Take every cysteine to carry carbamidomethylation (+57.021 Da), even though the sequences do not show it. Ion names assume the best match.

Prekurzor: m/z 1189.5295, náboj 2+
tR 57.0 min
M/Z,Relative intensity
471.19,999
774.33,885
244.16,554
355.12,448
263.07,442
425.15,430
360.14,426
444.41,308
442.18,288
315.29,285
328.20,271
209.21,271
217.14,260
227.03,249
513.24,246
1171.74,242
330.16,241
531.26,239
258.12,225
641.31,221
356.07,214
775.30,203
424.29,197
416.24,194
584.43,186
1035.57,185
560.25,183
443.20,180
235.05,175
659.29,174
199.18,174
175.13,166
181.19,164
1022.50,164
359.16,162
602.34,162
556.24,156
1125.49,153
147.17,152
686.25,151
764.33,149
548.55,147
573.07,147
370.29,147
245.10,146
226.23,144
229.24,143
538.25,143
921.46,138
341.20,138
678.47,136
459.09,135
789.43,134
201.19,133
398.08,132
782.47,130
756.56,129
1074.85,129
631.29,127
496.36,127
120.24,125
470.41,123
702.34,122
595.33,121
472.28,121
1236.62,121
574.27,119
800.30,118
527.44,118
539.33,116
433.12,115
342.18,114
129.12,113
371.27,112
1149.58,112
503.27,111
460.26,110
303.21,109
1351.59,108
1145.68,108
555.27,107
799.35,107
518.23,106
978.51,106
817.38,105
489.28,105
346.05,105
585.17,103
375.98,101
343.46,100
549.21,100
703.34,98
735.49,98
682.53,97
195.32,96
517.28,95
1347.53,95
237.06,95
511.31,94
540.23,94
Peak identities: [(147.17, "y1 +K"), (244.16, "y2 +P"), (315.29, "y3 +A"), (416.24, "y4 +T"), (517.28, "y5 +T"), (774.33, "y7 +PC"), (921.46, "y8 +F"), (978.51, "y9 +G"), (1035.57, "y10 +G"), (1149.58, "y11 +N"), (1236.62, "y12 +S"), (227.03, "b2 +EP"), (489.28, "b4 +FD"), (602.34, "b5 +L"), (659.29, "b6 +G"), (129.12, "y1-H2O"), (471.19, "b4-H2O"), (641.31, "b6-H2O"), (1125.49, "b10-NH3"), (199.18, "a2"), (631.29, "a6"), (472.28, "b4-H2O iso1"), (775.30, "y7 iso1")]
Rank 1: EPFDLGEPEQSNGGFPCTTAPK [high, 99%]
Mods: only the fixed ones | Elemental formula: C103H152N26O37S | Calculated monoisotopic mass: 2377.0532 Da | Error: -3.7 ppm | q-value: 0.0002 | Precursor neutral mass: 2377.044 Da | Order not fixed by the main ion series: E1-P2, F3-D4, E7-Q10, P16-C17

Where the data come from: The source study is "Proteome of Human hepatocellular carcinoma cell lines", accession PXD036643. Sampled organism(s): Homo sapiens. Proteomic profiling of nine commonly used hepatocellular carcinoma cell lines, with each cell line's digest fractionated by high-pH reversed-phase chromatography into six fractions and analysed by data-dependent LC-MS/MS. The aim is a proteome overview of the cell lines and a spectral library for DIA quantification. The runs here are the six fractions of one replicate of the HCCLM3 cell line. Sample conditions: run type: fraction series; strain: HCCLM3; material: cultured cells; health: hepatocellular carcinoma; medium: DMEM with 10% fetal bovine serum; extract: whole-cell lysate tryptic peptides, high-pH reversed-phase fractionated; fraction: 3. Proteins were proteolysed with trypsin. The instrument in this experiment was Q Exactive HF; ions were fragmented by HCD. MS2 resolution: low (0.5 m/z tolerance).